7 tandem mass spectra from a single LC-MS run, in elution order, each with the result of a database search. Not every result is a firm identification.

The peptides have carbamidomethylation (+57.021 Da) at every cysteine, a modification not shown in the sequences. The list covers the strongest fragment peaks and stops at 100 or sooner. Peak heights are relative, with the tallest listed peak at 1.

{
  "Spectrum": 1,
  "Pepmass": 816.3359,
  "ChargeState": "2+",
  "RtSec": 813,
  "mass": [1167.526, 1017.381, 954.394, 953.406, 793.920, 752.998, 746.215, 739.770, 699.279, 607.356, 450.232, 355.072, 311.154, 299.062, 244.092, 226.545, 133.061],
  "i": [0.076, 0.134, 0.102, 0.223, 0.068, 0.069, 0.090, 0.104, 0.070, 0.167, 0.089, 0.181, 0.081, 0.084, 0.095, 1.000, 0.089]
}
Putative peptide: DQGTNVSM(ox)M(ox)ADSTSR (uncertain, 60%)
Assignments: b2 (244.092), y4 (450.232), y9 (1017.381)

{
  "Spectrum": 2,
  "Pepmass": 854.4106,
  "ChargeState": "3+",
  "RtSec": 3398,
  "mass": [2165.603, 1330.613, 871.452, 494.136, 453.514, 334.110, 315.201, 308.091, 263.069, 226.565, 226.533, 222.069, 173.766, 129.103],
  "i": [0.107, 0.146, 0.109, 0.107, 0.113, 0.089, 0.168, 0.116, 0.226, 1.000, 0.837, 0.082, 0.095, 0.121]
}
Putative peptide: M(ox)DACIAAAGILKPHTDCLEYPAK (probable, 90%)
Source protein: NAD-binding protein (FOMPIDRAFT_1026770, S8EP34)
Assignments: y1-H2O (129.103), b2 (263.069), y3 (315.201), b3 (334.110), b4 (494.136), y15^2 (871.452), y11 (1330.613)

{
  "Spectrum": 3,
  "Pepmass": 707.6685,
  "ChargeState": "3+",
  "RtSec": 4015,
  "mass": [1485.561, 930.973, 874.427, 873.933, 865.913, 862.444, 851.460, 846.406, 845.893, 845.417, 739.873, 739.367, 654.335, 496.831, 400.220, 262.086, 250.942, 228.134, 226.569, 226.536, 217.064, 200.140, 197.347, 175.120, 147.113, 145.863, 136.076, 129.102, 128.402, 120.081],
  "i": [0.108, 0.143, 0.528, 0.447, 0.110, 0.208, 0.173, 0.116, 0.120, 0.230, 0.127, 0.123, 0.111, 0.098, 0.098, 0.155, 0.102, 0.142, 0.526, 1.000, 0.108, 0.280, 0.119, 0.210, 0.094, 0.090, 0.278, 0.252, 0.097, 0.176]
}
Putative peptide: M(ox)NLGPDVDLEDYVSRPER (probable, 90%)
Source protein: 26S proteasome regulatory subunit 6B homolog (FOMPIDRAFT_1021221, S8EQ68)
Assignments: imm(Y) (136.076), y1 (175.120), b2 (262.086), y12^2 (739.367), y12^2+i (739.873), y14^2 (845.417), y15^2 (873.933), y15^2+i (874.427)

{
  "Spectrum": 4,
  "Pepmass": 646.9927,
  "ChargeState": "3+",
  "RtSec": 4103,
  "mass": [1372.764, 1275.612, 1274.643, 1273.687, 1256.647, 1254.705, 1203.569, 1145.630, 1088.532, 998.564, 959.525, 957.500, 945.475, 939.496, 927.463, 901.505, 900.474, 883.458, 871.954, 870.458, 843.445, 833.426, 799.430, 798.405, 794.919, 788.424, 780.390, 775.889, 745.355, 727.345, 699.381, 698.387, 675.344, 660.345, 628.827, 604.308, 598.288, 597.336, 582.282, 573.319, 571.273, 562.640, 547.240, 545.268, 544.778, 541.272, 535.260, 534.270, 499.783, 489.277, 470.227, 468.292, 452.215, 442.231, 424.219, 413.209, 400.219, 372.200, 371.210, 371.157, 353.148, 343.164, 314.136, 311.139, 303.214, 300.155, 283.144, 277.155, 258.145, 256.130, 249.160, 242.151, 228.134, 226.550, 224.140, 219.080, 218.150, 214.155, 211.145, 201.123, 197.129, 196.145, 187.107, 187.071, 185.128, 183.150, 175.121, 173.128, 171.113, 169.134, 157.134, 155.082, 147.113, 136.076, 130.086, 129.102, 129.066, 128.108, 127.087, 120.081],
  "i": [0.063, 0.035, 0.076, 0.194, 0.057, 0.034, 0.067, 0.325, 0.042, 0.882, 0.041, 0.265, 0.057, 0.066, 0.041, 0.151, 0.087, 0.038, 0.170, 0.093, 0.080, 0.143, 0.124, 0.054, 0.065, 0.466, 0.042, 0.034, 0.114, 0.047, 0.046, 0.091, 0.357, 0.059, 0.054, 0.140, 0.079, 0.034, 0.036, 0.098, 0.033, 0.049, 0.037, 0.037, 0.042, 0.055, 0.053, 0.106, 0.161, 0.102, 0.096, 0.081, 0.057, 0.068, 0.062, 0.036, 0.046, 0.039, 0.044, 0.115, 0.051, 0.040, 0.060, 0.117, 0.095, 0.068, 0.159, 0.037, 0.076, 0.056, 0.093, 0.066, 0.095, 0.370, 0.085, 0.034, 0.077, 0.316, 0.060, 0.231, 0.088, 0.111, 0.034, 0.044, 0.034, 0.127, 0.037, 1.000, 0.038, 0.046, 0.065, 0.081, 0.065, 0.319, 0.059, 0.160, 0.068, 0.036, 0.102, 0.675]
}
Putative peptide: QIFYLADMGTTTEHLAK (secure, 99%)
Source protein: Histidine kinase/HSP90-like ATPase domain-containing protein (FOMPIDRAFT_1022261, S8EHG1)
Assignments: imm(F) (120.081), y1-H2O (129.102), y1-NH3 (130.086), imm(Y) (136.076), y1 (147.113), y2-NH3 (201.123), a2 (214.155), y2 (218.150), b2-H2O (224.140), b2 (242.151), internal LAD (300.155), b3-H2O (371.210), y7^2 (400.219), y8-NH3^2 (442.231), y4 (468.292), b4-H2O (534.270), b4-NH3 (535.260), y10^2 (544.778), y5 (597.336), y16^3 (604.308), y6 (698.387), y14^2 (775.889), y7 (799.430), b7-H2O (833.426), y8-NH3 (883.458), y8 (900.474), y9-H2O (939.496), y9 (957.500), y10 (1088.532), y11 (1203.569)

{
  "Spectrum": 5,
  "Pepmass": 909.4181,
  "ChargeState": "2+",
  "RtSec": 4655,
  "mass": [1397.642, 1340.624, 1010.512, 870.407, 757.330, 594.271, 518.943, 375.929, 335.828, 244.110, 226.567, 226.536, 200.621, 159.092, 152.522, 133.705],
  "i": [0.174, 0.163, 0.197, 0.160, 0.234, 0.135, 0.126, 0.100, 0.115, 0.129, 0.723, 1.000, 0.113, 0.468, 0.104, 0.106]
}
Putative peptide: LGWGSDGAGFLYNAM(ox)SR (uncertain, 60%)
Assignments: imm(W) (159.092), y5 (594.271), y6 (757.330), y7 (870.407), y9-CH4SO (1010.512), y13-CH4SO (1340.624), y14-CH4SO (1397.642)

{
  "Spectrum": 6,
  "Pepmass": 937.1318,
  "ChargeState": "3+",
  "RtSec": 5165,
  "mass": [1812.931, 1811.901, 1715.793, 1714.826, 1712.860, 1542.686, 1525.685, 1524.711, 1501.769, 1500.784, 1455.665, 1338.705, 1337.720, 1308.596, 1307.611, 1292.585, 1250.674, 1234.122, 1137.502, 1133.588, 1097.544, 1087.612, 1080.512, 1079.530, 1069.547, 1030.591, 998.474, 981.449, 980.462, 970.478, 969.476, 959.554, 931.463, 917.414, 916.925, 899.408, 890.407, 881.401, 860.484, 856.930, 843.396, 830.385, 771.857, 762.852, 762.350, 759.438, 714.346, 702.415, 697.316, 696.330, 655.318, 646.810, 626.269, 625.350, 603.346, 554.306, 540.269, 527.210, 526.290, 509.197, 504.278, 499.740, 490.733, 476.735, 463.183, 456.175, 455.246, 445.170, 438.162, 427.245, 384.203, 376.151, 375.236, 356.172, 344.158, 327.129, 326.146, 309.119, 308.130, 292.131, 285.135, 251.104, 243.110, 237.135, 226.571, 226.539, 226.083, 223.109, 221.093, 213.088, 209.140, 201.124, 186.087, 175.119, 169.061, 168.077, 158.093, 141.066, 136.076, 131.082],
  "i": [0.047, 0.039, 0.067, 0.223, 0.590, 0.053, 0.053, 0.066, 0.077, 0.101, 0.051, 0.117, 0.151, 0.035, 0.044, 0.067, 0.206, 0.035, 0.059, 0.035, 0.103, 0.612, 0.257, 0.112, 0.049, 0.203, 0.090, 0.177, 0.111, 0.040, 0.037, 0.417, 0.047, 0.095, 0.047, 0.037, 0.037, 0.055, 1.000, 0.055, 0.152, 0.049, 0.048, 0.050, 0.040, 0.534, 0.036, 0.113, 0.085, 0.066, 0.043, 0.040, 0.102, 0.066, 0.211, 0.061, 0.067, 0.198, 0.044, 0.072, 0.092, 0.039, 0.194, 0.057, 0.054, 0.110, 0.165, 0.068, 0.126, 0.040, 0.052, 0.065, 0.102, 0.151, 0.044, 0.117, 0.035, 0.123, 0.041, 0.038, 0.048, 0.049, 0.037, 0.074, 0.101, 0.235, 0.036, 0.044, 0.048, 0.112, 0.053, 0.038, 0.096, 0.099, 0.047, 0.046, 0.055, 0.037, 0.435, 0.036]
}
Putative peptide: QGGTEAVAFHVPDYSYGAVTGVVESIR (secure, 99%)
Source protein: NAD-binding protein (FOMPIDRAFT_1032157, S8F5J6)
Assignments: imm(Y) (136.076), a2 (158.093), b2-H2O (168.077), b2-NH3 (169.061), y1 (175.119), b2 (186.087), internal VT (201.124), internal HV-CO (209.140), internal PD (213.088), internal YG (221.093), internal YS-CO (223.109), b3-NH3 (226.083), internal HV (237.135), b3 (243.110), internal YS (251.104), internal FH (285.135), internal YGA (292.131), b4-H2O (326.146), b4-NH3 (327.129), b4 (344.158), internal AFH (356.172), y3 (375.236), internal PDY (376.151), internal FHV (384.203), b5-NH3 (456.175), internal PDYS (463.183), b10-H2O^2 (490.733), b10^2 (499.740), y4 (504.278), b6-NH3 (527.210), b11-H2O^2 (540.269), y5 (603.346), b13-NH3^2 (646.810), b13^2 (655.318), b8-H2O (696.330), b8-NH3 (697.316), y6 (702.415), b8 (714.346), y7 (759.438), b15-NH3^2 (771.857), b9-H2O (843.396), y16^2 (856.930), y8 (860.484), b17-H2O^2 (881.401), b17^2 (890.407), b18-H2O^2 (916.925), b18-NH3^2 (917.414), precursor-NH3^3 (931.463), y9 (959.554), a10 (970.478), b10-H2O (980.462), b10-NH3 (981.449), b10 (998.474), y10 (1030.591), a11 (1069.547), b11-H2O (1079.530), b11-NH3 (1080.512), y11 (1087.612), b11 (1097.544), y21^2 (1133.588), y12 (1250.674), b13-NH3 (1292.585), y13 (1337.720), b14-NH3 (1455.665), y14 (1500.784), b15-NH3 (1542.686), y16 (1712.860), y17 (1811.901)

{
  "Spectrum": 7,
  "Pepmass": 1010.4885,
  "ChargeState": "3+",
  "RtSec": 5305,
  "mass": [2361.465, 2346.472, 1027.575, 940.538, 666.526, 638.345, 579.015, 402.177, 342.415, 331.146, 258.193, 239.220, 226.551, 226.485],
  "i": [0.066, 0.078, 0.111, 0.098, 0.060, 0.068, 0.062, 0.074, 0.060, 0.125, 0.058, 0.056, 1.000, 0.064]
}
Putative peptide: VCAVAPGVYESEM(ox)TYDTISPDLVNVVGK (uncertain, 60%)
Assignments: b3 (331.146), y9 (940.538), y10 (1027.575)

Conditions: Taxonomy: Fomitopsis pinicola. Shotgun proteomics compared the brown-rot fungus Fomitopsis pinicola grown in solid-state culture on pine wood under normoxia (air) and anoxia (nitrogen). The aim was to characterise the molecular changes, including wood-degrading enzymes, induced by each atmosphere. Peptides were produced with trypsin as the protease. MS/MS acquired on Orbitrap Exploris 480.